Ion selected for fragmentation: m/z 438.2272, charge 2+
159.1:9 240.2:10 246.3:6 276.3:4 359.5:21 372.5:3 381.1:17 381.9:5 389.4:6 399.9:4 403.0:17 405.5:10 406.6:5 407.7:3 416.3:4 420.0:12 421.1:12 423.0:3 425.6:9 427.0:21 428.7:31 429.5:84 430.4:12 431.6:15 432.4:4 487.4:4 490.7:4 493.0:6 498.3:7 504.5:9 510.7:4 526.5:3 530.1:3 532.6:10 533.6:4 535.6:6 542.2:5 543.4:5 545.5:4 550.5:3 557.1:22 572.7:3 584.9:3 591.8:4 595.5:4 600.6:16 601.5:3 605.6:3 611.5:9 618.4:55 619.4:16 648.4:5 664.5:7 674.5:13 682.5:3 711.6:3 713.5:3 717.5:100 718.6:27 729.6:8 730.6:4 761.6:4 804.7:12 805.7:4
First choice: ASVNDLEK, 99%
Mods: none; Calculated mass: 874.4396 Da; Share of listed intensity explained: 55%; Protein match: Uncharacterized protein (SELMODRAFT_425597, D8STM0); Observed mass: 874.440 Da
Assigned peaks:
159.1 → b(2)
240.2 → b(3)-H2O
276.3 → y(2)
359.5 → y(6)^2+
389.4 → y(3)
403.0 → y(7)^2+
429.5 → p-H2O^2+
504.5 → y(4)
600.6 → b(6)
618.4 → y(5)
619.4 → y(5) 13C
711.6 → b(7)-H2O
717.5 → y(6)
718.6 → y(6) 13C
729.6 → b(7)
730.6 → b(7) 13C
804.7 → y(7)
805.7 → y(7) 13C

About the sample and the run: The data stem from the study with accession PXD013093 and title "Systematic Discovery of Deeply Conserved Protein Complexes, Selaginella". Sampled organism(s): Selaginella moellendorffii. Protein cleavage by trypsin. Instrument for these spectra: Orbitrap Fusion Lumos. Low-resolution MS/MS; allow 0.5 m/z on fragment masses.